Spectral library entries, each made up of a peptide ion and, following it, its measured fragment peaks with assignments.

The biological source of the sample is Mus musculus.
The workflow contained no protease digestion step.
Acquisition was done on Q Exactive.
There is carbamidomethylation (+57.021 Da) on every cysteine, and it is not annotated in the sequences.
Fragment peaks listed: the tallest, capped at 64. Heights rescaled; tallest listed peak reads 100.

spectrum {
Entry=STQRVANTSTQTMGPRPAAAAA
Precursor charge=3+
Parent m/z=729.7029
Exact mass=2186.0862
|m/z|height|Annotation|
|---|---|---|
|2027.01|100|b20|
|1999.01|57|y20|
|1955.97|43|b19|
|781.43|29|y9|
|1927.96|21||
|161.09|19|y2|
|724.41|17|y8|
|129.10|13||
|1014.01|12|b20^2+|
|2098.02|12|b21|
|1275.62|11|b12|
|912.48|11|y10|
|1980.97|10|y20-H2O|
|701.36|9||
|143.08|9|y2-H2O|
|858.43|8|b8|
|1257.61|8|b12-H2O|
|1013.53|8|y11|
|1000.01|8|y20^2+|
|945.46|8|b9|
|2008.97|7|b20-H2O|
|757.39|7|b7|
|643.35|7|b6|
|1010.49|6||
|1884.92|6|b18|
|1239.60|6||
|1046.51|6|b10|
|1221.59|6||
|1138.55|5||
|979.48|5||
|101.07|5|immonium Q|
|913.46|5||
|692.37|5||
|102.06|4||
|230.11|4|internal TQ|
|969.48|4|b19-H2O^2+|
|1036.00|4||
|473.25|4|b4|
|438.27|4||
|212.10|4|internal TQ-H2O|
|115.09|3||
|1035.53|3||
|621.34|3||
|658.31|3||
|823.41|3||
|853.42|3||
|1141.58|3|y12|
|965.47|3||
|572.32|3|b5|
|110.07|3||
|978.49|3|b19^2+|
|1006.49|3||
|929.46|3||
|240.13|3|internal PAA|
|112.09|3|immonium R-NH3|
|969.97|3|b19-NH3^2+|
|171.08|3|b2-H2O|
|129.07|3||
|1006.01|3||
|634.65|2||
|670.34|2||
|514.76|2|b10-H2O^2+|
|1745.34|2||
|1029.48|2|b10-NH3|
}
P(correct): 0.99

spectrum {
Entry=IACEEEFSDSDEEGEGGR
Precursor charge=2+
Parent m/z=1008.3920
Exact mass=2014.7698
|m/z|height|Annotation|
|---|---|---|
|1137.42|100|y11|
|1284.49|71|y12|
|1050.39|51|y10|
|935.37|48|y9|
|475.23|32|y5|
|1413.54|29|y13|
|133.04|29|immonium C(cam)|
|289.16|29|y3|
|419.12|28|internal CEE|
|345.16|23|b3|
|204.09|22||
|290.08|22|internal CE|
|733.30|21|y7|
|604.27|20|y6|
|1542.59|19|y14|
|1671.61|17|y15|
|138.05|17||
|548.17|15|internal CEEE|
|232.07|14|internal AC|
|1543.55|14||
|1266.46|13||
|848.33|13|y8|
|361.12|11|internal ACE|
|185.13|10|b2|
|1395.50|9||
|469.24|8||
|490.16|8|internal ACEE|
|1414.52|8||
|879.34|8|b7|
|619.19|8||
|168.07|8||
|603.24|8|b5|
|388.13|7|internal EEE|
|126.05|7||
|474.20|7|b4|
|262.09|7|internal CE-CO|
|1524.56|7|y14-H2O|
|259.09|6|internal EE|
|1119.41|6|y11-H2O|
|157.13|6|a2|
|241.08|6|internal EE-H2O|
|732.28|6|b6|
|766.26|6||
|186.08|6||
|232.14|6|y2|
|383.19|6||
|1137.20|6||
|1194.49|6||
|366.14|5||
|851.35|5|a7|
|199.07|5||
|175.12|4|y1|
|254.15|4||
|795.21|4||
|144.07|4||
|401.11|4|internal CEE-H2O|
|704.29|4|a6|
|215.05|4||
|370.13|4|internal EEE-H2O|
|372.18|4||
|560.26|3||
|119.13|3||
|147.08|3||
|318.39|3||
}
P(correct): 0.99

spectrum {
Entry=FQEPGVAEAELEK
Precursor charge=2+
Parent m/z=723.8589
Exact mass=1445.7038
|m/z|height|Annotation|
|---|---|---|
|1042.54|100|y10|
|276.13|52|b2|
|120.08|51|immonium F|
|165.10|27||
|789.40|21|y7|
|405.18|19|b3|
|1171.58|18||
|259.11|18|b2-NH3|
|129.10|12|y1-H2O|
|589.32|10|y5|
|945.49|10|y9|
|1153.57|9||
|654.31|8||
|718.36|8|y6|
|258.11|6|internal QE|
|365.18|6||
|896.43|6||
|337.19|6||
|767.39|6||
|388.15|6|b3-NH3|
|759.38|5||
|341.18|5||
|155.08|4|internal PG|
|436.22|4|y8-NH3^2+|
|483.15|4||
|454.23|4|internal PGVAE|
|518.28|4|y4|
|461.21|4||
|525.27|4|internal PGVAEA|
|389.24|3|y3|
|254.15|3|internal PGV|
|110.07|3||
|485.26|3||
|147.11|3|y1|
|136.08|3||
|973.51|3||
|1281.62|3|y12-H2O|
|325.19|3|internal PGVA|
|1282.60|3||
|241.08|3||
|888.47|3|y8|
|215.14|3||
|258.14|3|y2-H2O|
|248.14|3|a2|
|544.28|2||
|187.11|2||
|201.09|2|internal AE|
|706.34|2||
|203.12|2||
|102.06|2|immonium E|
|226.15|2||
|227.10|2|internal EP|
|565.26|2||
|240.10|2|internal QE-H2O|
|360.16|2||
|101.07|2|immonium Q|
|1102.54|2||
|235.12|2||
|201.12|2||
|643.29|2||
|459.22|2||
|636.30|2||
|423.23|2||
|645.97|2||
}
P(correct): 0.99